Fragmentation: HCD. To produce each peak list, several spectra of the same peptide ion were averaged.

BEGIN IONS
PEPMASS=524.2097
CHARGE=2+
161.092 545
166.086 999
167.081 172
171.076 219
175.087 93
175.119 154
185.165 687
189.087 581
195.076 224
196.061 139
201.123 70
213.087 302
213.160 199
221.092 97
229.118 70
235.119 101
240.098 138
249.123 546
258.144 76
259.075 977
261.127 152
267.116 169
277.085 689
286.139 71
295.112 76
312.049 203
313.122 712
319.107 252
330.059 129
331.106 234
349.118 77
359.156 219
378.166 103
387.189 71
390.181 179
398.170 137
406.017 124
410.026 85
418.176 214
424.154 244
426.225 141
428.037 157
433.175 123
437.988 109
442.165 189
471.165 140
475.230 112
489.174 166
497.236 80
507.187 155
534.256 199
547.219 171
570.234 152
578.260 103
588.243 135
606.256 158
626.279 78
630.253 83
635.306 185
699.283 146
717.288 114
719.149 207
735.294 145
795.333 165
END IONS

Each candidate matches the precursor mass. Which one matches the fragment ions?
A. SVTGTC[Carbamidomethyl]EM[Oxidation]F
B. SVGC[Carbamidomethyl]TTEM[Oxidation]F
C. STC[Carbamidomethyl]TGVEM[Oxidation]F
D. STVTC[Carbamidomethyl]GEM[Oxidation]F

Answer: C
Tally of matched b and y ions: 5 for A, 5 for B, 8 for C and 6 for D.

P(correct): 0.99
Peak identities: 166.09 (y1), 313.12 (y2), 442.17 (y3), 189.09 (b2), 349.12 (b3), 507.19 (b5), 606.26 (b6), 735.29 (b7), 249.12 (y2-CH4SO), 295.11 (y2-H2O), 378.17 (y3-CH4SO), 424.15 (y3-H2O), 534.26 (y5-CH4SO), 635.31 (y6-CH4SO), 795.33 (y7-CH4SO), 171.08 (b2-H2O), 331.11 (b3-H2O), 489.17 (b5-H2O), 588.24 (b6-H2O), 717.29 (b7-H2O), 161.09 (a2), 578.26 (a6), 258.14 (int(TGV)), 286.14 (int(GVE)), 319.11 (int(C[Carbamidomethyl]TG)), 387.19 (int(TGVE)), 418.18 (int(C[Carbamidomethyl]TGV)), 433.18 (int(GVEM[Oxidation]))